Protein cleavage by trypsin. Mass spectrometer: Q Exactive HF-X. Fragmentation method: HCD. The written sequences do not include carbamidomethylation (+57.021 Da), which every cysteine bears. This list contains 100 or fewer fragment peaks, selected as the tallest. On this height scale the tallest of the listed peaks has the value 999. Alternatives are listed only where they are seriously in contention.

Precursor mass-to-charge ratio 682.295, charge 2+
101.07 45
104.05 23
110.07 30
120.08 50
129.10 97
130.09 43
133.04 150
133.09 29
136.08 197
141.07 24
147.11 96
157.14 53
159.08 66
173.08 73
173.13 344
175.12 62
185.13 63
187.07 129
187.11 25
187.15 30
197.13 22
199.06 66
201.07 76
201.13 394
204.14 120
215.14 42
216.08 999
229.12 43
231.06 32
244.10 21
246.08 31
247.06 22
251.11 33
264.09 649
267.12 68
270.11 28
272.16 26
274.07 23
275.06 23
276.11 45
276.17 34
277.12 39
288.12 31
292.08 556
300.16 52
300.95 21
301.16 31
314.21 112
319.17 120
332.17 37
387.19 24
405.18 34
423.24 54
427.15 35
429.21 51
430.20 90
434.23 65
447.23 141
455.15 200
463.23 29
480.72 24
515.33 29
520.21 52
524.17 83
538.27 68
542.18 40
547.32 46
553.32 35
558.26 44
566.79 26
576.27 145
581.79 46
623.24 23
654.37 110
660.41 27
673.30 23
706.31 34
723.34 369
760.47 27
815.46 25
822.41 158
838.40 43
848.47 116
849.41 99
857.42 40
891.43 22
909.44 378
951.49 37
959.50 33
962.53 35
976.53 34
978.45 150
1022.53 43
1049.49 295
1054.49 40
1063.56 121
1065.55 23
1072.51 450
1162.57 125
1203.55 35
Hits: {"CMYSVFEQDGK": 0.99}
Modified residues: only the fixed ones; Calculated monoisotopic mass: 1362.5584 Da; Share of listed intensity explained: 49%; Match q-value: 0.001; Stretches of unproven order: none
Peak labels: 147.11 [y_1], 204.14 [y_2], 319.17 [y_3], 447.23 [y_4], 576.27 [y_5], 723.34 [y_6], 822.41 [y_7], 909.44 [y_8], 1072.51 [y_9], 1203.55 [y_10], 292.08 [b_2], 455.15 [b_3], 542.18 [b_4], 129.10 [y_1-H2O], 130.09 [y_1-NH3], 187.11 [y_2-NH3], 301.16 [y_3-H2O], 429.21 [y_4-H2O], 430.20 [y_4-NH3], 558.26 [y_5-H2O], 706.31 [y_6-NH3], 891.43 [y_8-H2O], 1054.49 [y_9-H2O], 274.07 [b_2-H2O], 524.17 [b_4-H2O], 623.24 [b_5-H2O], 133.04 [a_1], 264.09 [a_2], 427.15 [a_3], 673.30 [p-H2O 2+], 244.10 [internal QD], 251.11 [internal YS], 277.12 [internal FE], 405.18 [internal FEQ], 463.23 [internal SVFE], 520.21 [internal FEQD], 101.07 [Imm-Q], 104.05 [Imm-M], 120.08 [Imm-F], 136.08 [Imm-Y]